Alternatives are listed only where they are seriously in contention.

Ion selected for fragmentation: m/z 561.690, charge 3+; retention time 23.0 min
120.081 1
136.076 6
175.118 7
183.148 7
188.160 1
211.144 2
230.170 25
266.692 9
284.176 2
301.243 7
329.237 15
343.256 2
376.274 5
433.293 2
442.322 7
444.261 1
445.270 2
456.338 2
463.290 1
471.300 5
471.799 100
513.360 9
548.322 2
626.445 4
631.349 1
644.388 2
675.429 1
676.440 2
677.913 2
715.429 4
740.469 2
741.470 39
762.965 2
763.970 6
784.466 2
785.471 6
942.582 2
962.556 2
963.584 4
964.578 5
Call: [+229.1629]-VIAIDPLAEK[+229.1629]R
Confidence: almost certain
Mods: a TMT 6/10/11-plex tag on the N-terminus and a TMT 6/10/11-plex tag on K10 | Molecular formula: C71[13C]8H137N17[15N]2O20 | Share of listed intensity explained: 79% | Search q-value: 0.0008 | Measured neutral mass: 1682.048 Da | Order not fixed by the main ion series: P6-E9
Identified fragments: 175.118 y1, 183.148 internal PL-CO, 211.144 internal PL, 230.170 tag ion, 266.692 y2^2, 301.243 a1, 329.237 b1, 442.322 b2, 463.290 y6-NH3^2, 471.799 y6^2, 513.360 b3, 626.445 b4, 644.388 y3-NH3, 677.913 y10^2, 715.429 y4-NH3, 741.470 b5, 942.582 y6

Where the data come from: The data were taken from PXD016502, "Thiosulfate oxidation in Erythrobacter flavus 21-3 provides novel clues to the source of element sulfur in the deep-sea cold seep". The biological material was derived from Qipengyuania flava. The protein sample was treated with trypsin for digestion. Acquisition details: instrument Q Exactive Plus, fragmentation HCD.